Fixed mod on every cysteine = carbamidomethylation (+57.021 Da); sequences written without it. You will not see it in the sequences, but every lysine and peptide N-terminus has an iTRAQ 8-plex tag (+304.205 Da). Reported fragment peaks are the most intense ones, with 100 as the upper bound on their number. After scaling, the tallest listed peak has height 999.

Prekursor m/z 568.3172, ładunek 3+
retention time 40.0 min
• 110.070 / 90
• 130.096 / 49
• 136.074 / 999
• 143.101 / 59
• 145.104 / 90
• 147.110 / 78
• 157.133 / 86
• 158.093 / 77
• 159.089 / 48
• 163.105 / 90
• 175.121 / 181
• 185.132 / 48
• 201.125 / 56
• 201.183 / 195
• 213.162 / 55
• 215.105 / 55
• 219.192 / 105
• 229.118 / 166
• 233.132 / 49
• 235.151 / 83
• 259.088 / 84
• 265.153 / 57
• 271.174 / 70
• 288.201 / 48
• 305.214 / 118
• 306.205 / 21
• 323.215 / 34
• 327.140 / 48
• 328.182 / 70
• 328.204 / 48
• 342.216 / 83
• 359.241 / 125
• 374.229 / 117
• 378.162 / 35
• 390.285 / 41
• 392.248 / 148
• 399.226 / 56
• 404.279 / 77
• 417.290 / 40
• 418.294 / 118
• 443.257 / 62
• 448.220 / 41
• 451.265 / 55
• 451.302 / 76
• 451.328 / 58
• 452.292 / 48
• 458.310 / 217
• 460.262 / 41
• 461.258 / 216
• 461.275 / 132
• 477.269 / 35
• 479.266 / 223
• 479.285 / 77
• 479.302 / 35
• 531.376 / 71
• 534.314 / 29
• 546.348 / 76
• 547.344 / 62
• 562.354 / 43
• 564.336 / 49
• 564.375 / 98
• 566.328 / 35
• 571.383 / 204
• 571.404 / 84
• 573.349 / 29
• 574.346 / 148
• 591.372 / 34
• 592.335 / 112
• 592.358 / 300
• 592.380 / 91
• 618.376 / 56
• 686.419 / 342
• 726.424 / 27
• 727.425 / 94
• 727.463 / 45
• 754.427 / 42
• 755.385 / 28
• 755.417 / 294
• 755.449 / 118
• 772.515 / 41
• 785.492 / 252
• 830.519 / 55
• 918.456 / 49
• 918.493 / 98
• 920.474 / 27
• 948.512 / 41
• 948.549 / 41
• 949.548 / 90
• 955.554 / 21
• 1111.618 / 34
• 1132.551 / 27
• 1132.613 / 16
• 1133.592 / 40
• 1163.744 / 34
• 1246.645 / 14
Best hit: SSLYYVN(+0.98)LVAIR
Confidence: 0.99
PTMs: deamidation on N7 | Formula: C72[13C]7H127N18[15N]O22 | Theoretical neutral mass: 1701.9608 Da | Intensity explained: 56% | Backbone bonds with an ion: 11 of 11 | Observed mass: 1701.930 Da | Order not shown by the fragments: none
Labelled peaks: 136.074 is imm. Y; 157.133 is int(AI-CO); 158.093 is y1-NH3+; 175.121 is y1+; 185.132 is int(AI); 201.125 is int(SL); 213.162 is int(LV); 215.105 is int(VN(+0.98)); 229.118 is int(N(+0.98)L); 271.174 is y2-NH3+; 288.201 is y2+; 305.214 is intact tag; 327.140 is int(YY); 328.182 is int(VN(+0.98)L); 342.216 is y3-NH3+; 359.241 is y3+; 378.162 is int(YVN(+0.98)); 392.248 is b1+; 399.226 is int(N(+0.98)LVA); 458.310 is y4+; 461.258 is b2-H2O+; 479.285 is b2+; 564.375 is a3+; 571.383 is y5+; 574.346 is b3-H2O+; 592.358 is b3+; 686.419 is y6+; 727.425 is a4+; 755.417 is b4+; 785.492 is y7+; 918.493 is b5+; 948.549 is y8+; 1111.618 is y9+; 1132.613 is b7+

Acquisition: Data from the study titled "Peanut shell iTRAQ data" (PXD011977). The biological source of the sample is Arachis hypogaea. The sample: run type: fraction series; material: shell; extract: high-pH reversed-phase peptide fraction; itraq channels: mixed treatment conditions. Proteins were digested with trypsin. The instrument used was TripleTOF 5600.